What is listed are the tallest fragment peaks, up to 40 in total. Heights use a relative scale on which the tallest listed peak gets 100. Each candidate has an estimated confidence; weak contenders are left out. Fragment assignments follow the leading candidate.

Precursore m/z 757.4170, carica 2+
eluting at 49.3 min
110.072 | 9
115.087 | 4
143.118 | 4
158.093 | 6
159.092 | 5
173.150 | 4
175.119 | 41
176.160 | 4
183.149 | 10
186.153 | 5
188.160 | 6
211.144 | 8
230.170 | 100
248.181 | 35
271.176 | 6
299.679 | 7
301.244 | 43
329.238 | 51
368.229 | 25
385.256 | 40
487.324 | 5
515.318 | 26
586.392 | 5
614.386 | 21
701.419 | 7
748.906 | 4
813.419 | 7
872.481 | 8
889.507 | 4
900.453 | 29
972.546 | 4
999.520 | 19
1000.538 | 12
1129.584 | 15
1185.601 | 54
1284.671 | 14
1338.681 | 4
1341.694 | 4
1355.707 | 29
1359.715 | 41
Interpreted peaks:
| m/z | ion |
|---|---|
| 158.093 | y1-NH3 |
| 159.092 | W immonium |
| 175.119 | y1 |
| 183.149 | int(PL-CO) |
| 211.144 | int(PL) |
| 230.170 | tag ion |
| 271.176 | y2-NH3 |
| 301.244 | a1 |
| 329.238 | b1 |
| 368.229 | y3-NH3 |
| 385.256 | y3 |
| 487.324 | a2 |
| 515.318 | b2 |
| 586.392 | a3 |
| 614.386 | b3 |
| 701.419 | b4 |
| 748.906 | precursor-NH3²⁺ |
| 813.419 | y7 |
| 872.481 | b6 |
| 900.453 | y8 |
| 972.546 | a7 |
| 999.520 | y9 |
| 1000.538 | b7 |
| 1129.584 | b8 |
| 1185.601 | y10 |
Candidates, best first:
* (tmt)-VWVSGNQEPLR 99%
PTMs: a TMT 6/10/11-plex tag on the N-terminus
Formula: C65[13C]4H109N18[15N]O19
Theoretical neutral mass: 1512.8252 Da
Precursor mass error: -3.8 ppm
Cleavages seen: 8 of 10
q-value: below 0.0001
Residues the ladder does not order: G5-N6, P9-L10

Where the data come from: Taxonomy: Synechococcus elongatus PCC 7942 = FACHB-805. The sample: strain: PCC 7942; method: TMT labelling, nanoLC-MS/MS Q Exactive HF-X, HCD DDA; mixed conditions: uninduced, 2 h induced, 4 h induced degron system (3 replicates each). Digestion of the proteins employed trypsin.